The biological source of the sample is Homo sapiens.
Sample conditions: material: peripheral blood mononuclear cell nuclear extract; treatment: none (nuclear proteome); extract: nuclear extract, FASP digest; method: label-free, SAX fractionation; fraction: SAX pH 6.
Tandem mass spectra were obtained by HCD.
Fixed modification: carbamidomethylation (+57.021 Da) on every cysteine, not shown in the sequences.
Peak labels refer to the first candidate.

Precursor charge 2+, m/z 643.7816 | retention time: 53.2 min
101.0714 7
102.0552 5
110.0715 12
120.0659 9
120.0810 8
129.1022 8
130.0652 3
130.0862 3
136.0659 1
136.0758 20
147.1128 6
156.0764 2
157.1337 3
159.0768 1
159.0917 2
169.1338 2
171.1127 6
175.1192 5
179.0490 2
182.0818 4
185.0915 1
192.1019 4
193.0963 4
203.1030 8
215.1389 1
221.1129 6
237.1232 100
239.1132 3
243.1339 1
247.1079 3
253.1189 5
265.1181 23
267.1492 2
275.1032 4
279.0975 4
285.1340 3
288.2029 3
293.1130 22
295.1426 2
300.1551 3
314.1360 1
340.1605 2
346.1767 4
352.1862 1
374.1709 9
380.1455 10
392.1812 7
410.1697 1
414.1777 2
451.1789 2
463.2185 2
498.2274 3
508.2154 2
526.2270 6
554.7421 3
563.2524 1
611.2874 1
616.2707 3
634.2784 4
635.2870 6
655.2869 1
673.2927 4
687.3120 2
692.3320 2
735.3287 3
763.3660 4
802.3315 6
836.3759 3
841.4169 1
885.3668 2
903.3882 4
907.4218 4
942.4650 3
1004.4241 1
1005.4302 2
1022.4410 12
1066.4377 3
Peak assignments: 102.0552: y(1)-H2O; 110.0715: imm(H); 120.0659: y(1); 120.0810: imm(F); 136.0758: imm(Y); 203.1030: y(2)-H2O; 221.1129: y(2); 237.1232: a(2); 239.1132: TH internal; 247.1079: b(2)-H2O; 265.1181: b(2); 279.0975: YD internal; 285.1340: HF internal; 340.1605: TTH internal; 380.1455: b(3); 414.1777: HFE internal; 451.1789: b(4); 616.2707: y(5)-H2O; 634.2784: y(5); 735.3287: y(6); 836.3759: y(7); 907.4218: y(8); 1004.4241: y(9)-H2O; 1022.4410: y(9); 1066.4377: b(9)
Best match: TYDATTHFETT (0.99)
Matched intensity: 57%
Source protein: Rab GDP dissociation inhibitor beta (GDI2, P50395)
Precursor neutral mass: 1285.549 Da
Residues the ladder does not order: T1-Y2, H7-E9